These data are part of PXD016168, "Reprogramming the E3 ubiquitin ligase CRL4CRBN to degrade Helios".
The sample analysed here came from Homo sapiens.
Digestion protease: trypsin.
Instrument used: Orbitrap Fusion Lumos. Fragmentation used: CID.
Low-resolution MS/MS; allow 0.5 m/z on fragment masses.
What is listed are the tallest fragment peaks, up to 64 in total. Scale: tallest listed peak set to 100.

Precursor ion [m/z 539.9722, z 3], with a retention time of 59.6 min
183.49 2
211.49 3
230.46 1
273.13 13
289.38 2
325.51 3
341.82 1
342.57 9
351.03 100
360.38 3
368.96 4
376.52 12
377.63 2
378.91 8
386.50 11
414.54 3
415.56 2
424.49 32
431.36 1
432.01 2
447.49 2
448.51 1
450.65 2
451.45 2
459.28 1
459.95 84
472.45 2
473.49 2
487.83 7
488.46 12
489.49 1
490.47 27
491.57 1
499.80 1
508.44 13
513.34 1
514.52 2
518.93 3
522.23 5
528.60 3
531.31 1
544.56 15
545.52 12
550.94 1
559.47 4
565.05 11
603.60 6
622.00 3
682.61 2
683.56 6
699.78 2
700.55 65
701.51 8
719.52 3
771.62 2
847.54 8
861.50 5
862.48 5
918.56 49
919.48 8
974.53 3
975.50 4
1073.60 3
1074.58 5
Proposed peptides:
1. (+229.16)-ELSC(+57.02)QAPLNK(+229.16): 0.99
Modifications: a TMT 6/10/11-plex tag on the N-terminus, carbamidomethylation on C4 and a TMT 6/10/11-plex tag on K10
Molecular formula: C64[13C]8H122N16[15N]2O21S
Theoretical neutral mass: 1616.8962 Da
Precursor mass error: -0.9 ppm
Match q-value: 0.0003
From protein: Ubinuclein-1 (UBN1, Q9NPG3)
Taxon: Homo sapiens
Measured neutral mass: 1616.895 Da
Order taken from the database: E1-S3
Fragment annotation: 351.03 -> y4²⁺ | 376.52 -> y1 | 377.63 -> y1 13C | 386.50 -> y5²⁺ | 424.49 -> b5²⁺ | 459.95 -> b6²⁺ | 490.47 -> y2 | 491.57 -> y2 13C | 508.44 -> b7²⁺ | 559.47 -> b3 | 565.05 -> b8²⁺ or y8-H2O²⁺ | 603.60 -> y3 | 683.56 -> y4-NH3 | 700.55 -> y4 | 719.52 -> b4 | 771.62 -> y5 | 847.54 -> b5 | 918.56 -> b6 | 919.48 -> b6 13C